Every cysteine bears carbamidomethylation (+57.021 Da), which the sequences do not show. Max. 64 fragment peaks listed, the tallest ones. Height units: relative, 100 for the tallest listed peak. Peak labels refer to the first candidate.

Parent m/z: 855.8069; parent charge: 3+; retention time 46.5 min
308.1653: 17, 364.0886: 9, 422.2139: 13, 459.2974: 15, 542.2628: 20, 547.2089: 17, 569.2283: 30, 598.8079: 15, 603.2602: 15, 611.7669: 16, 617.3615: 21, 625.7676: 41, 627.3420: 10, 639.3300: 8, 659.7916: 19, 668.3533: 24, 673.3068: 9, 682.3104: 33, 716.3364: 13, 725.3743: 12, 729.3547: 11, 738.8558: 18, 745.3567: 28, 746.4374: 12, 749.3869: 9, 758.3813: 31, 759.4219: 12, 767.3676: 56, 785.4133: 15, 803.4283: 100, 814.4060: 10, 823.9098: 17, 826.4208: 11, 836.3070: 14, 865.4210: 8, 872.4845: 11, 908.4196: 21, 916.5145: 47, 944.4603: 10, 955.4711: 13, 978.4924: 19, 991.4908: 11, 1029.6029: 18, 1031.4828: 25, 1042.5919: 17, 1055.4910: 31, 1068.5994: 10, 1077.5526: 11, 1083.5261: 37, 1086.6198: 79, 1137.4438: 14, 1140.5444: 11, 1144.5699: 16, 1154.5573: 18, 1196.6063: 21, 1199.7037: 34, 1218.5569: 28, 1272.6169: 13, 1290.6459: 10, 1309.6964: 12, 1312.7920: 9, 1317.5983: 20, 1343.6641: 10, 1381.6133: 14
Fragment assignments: -
Assignment: unidentified
Observed mass: 2564.399 Da

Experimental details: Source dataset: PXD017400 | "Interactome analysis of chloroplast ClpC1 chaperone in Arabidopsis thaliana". Biological source: Arabidopsis thaliana. Experimental condition: material: rosette leaf, StrepTactin affinity eluate. The proteins underwent trypsin digestion. The mass spectrometer used for acquisition was Q Exactive.